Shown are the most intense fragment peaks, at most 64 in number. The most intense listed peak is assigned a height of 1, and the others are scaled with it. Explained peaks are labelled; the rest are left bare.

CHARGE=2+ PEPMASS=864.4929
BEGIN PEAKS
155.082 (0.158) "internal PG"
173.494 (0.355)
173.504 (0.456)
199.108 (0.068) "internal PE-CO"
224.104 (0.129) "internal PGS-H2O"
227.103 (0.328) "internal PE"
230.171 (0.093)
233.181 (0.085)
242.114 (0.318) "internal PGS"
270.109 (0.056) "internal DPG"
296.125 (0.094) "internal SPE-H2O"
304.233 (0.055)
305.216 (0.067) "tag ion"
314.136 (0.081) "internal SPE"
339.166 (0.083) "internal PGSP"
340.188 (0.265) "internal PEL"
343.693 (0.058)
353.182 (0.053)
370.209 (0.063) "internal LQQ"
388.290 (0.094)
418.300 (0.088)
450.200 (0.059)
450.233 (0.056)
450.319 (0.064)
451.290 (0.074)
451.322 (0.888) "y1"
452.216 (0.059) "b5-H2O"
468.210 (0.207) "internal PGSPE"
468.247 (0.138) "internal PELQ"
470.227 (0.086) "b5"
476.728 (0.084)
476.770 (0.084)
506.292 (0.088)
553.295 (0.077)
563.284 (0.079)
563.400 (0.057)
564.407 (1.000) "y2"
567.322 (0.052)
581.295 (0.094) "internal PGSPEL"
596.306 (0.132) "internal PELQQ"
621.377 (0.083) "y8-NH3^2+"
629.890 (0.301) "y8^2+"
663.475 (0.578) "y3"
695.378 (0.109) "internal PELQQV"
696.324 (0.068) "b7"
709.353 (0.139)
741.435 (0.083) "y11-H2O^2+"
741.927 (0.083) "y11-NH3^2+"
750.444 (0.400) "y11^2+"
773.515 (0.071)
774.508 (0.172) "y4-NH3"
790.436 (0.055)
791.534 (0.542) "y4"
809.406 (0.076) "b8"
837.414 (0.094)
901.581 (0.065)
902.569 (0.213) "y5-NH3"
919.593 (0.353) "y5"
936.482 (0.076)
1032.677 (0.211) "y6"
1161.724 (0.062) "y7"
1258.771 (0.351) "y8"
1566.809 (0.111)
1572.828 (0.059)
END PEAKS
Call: LDPGSPELQQVLK(+304.21)
How sure: 99%
Modifications: a TMTpro tag on K13
Formula: C71[13C]7H131N17[15N]2O24
Monoisotopic mass: 1726.9790 Da
Precursor mass error: -4.5 ppm
Matched intensity: 74%
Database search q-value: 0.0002
Source protein: Fatty acid synthase (Fasn, P19096)
Residues: 1479-1491
Taxon: Mus musculus
Measured neutral mass: 1726.971 Da
Order not fixed by the main ion series: L1-D2, P3-S5

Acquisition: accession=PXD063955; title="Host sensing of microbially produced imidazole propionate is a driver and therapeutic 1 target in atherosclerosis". The analysed material came from Mus musculus. Proteolytic enzyme: trypsin. Acquisition: HCD on Orbitrap Fusion.